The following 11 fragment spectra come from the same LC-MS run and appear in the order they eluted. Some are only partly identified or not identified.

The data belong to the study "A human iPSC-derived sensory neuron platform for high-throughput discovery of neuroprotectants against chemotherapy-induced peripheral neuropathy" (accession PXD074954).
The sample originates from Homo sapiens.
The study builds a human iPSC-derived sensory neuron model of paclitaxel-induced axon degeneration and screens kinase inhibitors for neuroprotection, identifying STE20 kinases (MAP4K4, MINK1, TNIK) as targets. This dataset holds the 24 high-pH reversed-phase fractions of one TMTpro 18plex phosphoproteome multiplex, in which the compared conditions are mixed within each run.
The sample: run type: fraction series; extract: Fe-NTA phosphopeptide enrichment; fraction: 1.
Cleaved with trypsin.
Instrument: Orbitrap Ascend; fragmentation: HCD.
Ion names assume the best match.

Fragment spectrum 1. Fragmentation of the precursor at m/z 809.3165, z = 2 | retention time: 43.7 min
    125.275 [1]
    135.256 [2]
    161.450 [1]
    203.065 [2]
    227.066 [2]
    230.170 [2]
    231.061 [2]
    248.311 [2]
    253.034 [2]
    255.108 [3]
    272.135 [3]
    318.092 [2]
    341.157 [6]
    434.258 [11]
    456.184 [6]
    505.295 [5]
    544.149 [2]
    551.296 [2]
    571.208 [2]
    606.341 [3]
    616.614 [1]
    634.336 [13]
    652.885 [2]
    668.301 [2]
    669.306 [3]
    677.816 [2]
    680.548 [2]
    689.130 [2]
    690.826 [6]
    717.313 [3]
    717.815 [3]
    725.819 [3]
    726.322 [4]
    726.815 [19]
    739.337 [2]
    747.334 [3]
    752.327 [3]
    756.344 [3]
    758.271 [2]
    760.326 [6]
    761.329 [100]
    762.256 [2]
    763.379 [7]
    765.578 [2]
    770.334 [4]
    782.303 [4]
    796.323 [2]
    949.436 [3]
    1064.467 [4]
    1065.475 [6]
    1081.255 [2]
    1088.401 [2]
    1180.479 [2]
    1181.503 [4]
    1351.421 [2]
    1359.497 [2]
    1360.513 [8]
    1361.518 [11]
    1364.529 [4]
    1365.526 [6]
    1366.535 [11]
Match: unknown

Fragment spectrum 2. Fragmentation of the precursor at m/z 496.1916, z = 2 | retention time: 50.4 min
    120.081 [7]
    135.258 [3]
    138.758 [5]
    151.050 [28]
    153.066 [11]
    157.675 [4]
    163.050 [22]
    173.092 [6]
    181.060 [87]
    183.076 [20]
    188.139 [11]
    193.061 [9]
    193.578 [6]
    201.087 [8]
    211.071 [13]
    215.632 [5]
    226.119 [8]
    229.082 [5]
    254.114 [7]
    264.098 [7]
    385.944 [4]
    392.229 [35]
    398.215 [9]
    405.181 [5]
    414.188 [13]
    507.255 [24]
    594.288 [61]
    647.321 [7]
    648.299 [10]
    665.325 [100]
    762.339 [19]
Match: no peptide assigned

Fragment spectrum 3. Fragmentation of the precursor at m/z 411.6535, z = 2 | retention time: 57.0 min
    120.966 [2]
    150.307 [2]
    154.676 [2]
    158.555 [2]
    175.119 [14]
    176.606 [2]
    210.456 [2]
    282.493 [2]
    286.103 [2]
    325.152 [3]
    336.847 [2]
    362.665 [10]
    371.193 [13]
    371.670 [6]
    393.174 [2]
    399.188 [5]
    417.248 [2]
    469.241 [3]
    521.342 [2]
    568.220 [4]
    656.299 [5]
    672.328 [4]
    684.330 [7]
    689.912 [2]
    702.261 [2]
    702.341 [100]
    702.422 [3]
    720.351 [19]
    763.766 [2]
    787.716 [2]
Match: not identified

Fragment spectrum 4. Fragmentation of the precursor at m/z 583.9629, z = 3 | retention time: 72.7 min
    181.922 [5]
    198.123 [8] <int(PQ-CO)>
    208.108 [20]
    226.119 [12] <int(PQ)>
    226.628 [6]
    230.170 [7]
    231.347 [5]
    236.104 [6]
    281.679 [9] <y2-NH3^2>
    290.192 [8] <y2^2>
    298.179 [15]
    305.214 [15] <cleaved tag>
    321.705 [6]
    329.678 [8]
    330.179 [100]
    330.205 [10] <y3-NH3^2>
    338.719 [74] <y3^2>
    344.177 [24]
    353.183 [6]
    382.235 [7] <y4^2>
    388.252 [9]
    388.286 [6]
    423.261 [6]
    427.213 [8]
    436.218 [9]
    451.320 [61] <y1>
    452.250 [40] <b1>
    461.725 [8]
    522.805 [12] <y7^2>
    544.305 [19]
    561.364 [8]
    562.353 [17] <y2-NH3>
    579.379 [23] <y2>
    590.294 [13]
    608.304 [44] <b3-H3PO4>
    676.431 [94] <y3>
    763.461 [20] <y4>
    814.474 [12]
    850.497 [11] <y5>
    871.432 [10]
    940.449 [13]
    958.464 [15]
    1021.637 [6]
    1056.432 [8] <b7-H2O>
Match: (+304.21)-M(+15.99)SS(+79.97)PPSSPQK(+304.21) (good); (+304.21)-M(+15.99)S(+79.97)SPPSSPQK(+304.21) (speculative)
The fragments leave the site open.

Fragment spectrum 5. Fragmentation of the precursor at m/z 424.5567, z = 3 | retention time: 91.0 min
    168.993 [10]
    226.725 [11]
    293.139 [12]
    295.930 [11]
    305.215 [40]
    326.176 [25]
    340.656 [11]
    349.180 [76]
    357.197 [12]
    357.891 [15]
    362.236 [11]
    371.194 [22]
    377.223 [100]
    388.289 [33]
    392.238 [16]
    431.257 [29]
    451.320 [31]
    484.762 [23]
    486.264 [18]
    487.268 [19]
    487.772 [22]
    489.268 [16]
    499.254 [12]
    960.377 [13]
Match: no peptide assigned

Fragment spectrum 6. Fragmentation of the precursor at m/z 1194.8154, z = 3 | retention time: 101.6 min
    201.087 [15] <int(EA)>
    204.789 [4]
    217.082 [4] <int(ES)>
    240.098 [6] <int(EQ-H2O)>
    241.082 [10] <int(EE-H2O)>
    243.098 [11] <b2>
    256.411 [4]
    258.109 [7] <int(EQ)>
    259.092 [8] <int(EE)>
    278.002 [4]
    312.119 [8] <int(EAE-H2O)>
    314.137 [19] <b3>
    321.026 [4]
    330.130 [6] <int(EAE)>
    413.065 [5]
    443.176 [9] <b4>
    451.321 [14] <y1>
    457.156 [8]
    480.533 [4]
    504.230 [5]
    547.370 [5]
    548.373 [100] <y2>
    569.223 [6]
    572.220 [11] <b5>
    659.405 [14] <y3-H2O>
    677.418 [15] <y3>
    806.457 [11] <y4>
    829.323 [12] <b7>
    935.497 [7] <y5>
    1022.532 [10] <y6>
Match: (+42.01)-AEAEEQETGSLEESTDES(+79.97)EEEESEEEPK(+304.21) (speculative); (+42.01)-AEAEEQETGS(+79.97)LEESTDESEEEESEEEPK(+304.21) (speculative); (+42.01)-AEAEEQETGSLEES(+79.97)TDESEEEESEEEPK(+304.21) (speculative); (+42.01)-AEAEEQETGSLEEST(+79.97)DESEEEESEEEPK(+304.21) (speculative)
The fragments leave the site open.

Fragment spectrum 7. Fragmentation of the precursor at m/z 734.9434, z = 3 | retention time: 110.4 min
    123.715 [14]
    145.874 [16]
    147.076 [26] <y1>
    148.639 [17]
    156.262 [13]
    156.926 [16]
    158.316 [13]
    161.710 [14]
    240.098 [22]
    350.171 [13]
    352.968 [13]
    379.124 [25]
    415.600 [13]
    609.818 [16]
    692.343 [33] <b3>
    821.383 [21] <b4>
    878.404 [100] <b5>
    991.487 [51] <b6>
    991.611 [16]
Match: (+304.21)-EEEEGISQES(+79.97)S(+79.97)EEEQ (tentative); (+304.21)-EEEEGIS(+79.97)QESS(+79.97)EEEQ (speculative); (+304.21)-EEEEGIS(+79.97)QES(+79.97)SEEEQ (speculative)
The fragments leave the site open.

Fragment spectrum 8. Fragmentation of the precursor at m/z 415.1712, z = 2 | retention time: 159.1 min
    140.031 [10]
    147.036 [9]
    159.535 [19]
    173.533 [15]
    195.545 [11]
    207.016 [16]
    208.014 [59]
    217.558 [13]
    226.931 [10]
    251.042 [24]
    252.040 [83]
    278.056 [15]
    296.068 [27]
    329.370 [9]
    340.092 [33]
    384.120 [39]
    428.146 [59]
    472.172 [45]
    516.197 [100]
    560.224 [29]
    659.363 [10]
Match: no confident match

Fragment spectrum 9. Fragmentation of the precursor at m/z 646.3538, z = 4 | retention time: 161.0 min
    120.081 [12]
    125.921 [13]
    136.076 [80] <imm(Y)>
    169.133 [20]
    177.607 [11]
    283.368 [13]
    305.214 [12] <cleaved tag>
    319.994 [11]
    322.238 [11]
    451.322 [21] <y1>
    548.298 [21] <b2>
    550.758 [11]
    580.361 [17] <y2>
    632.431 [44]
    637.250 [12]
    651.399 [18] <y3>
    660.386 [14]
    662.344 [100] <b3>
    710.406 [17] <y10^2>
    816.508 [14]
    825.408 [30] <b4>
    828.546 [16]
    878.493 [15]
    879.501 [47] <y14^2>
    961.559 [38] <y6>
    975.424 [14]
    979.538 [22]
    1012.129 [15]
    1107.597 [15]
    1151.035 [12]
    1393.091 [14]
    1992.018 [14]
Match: (+304.21)-DQNYPGAIAIHHPNVAEK(+304.21) (good)

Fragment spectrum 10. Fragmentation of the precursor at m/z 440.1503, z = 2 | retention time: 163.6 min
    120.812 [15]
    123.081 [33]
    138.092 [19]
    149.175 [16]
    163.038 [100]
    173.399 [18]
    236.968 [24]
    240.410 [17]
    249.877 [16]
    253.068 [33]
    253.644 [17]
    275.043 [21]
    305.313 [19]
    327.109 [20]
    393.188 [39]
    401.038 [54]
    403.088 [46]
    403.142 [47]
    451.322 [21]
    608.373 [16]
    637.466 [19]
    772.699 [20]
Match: unassigned

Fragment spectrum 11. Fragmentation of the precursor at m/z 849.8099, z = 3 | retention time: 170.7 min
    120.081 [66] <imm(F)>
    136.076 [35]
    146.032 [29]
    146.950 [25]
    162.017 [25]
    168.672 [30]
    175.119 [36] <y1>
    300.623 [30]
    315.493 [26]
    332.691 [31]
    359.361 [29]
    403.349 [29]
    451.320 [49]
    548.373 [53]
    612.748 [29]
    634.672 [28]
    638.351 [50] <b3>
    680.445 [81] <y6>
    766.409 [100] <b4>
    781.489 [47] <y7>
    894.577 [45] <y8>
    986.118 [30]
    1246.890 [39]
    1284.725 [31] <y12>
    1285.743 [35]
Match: (+304.21)-M(+15.99)SVQPTVSLGGFEITPPVVLR (good)